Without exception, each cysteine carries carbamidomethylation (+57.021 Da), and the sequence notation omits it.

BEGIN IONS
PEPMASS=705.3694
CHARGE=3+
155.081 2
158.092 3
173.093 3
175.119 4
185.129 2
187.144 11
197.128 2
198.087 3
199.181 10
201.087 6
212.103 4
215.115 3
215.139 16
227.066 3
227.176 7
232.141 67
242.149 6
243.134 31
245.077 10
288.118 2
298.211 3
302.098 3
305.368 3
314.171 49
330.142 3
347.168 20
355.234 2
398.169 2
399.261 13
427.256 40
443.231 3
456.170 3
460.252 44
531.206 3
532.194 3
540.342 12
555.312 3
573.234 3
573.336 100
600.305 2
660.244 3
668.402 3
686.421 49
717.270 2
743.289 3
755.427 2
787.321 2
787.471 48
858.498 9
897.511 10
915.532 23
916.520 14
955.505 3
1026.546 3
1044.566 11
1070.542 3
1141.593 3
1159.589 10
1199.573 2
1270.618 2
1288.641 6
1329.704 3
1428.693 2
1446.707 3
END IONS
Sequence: IEALIQSAEDEGATILLDGR
Confidence: 99%
Mods: none
Formula: C90H152N24O34
Monoisotopic mass: 2113.0903 Da
Error: -1.8 ppm
Bond coverage: 18 of 19
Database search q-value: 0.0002
Neutral mass: 2113.086 Da
Peak assignments:
y5: 573.336
y2: 232.141
y6: 686.421
b3: 314.171
y7: 787.471
y4: 460.252
b4: 427.256
b2: 243.134
y9: 915.532
y3: 347.168
a2: 215.139
a4: 399.261
b5: 540.342
y10: 1044.566
y9-H2O: 897.511
int ED: 245.077
int LI-CO: 199.181
y11: 1159.589
y8: 858.498
int LI: 227.176
int IQ: 242.149
int EA: 201.087
y12: 1288.641
y1: 175.119
int DEG: 302.098
y3-NH3: 330.142
b10: 1070.542
y10-H2O: 1026.546
b6: 668.402
y11-H2O: 1141.593
y2-NH3: 215.115
y14: 1446.707
y4-NH3: 443.231
int ED-H2O: 227.066
int ALI: 298.211
b9: 955.505
y1-NH3: 158.092
int AT: 173.093
b7: 755.427
int SAE: 288.118
b14: 1428.693
b11: 1199.573
int AL: 185.129
y12-H2O: 1270.618
int AT-H2O: 155.081
int LIQ: 355.234

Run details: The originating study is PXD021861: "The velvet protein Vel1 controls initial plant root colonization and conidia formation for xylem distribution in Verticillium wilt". The sample was sourced from Verticillium dahliae JR2. The study characterises the four velvet proteins of the plant-pathogenic fungus Verticillium dahliae (Vel1, Vel2, Vel3, Vos1) in development, secondary metabolism and tomato infection. For the proteomics part, GFP-tagged velvet proteins were affinity-purified from vegetative mycelium with GFP-Trap beads and compared with free GFP and wild-type controls to find interaction partners. Conditions of this sample: strain: JR2; material: mycelium; medium: potato dextrose medium; time: 72 h growth; extract: GFP-Trap affinity pull-down. Enzymatic digestion was performed using trypsin. Mass spectrometer used: Q Exactive HF. The software merged each recognised isotope cluster into one peak at charge 1.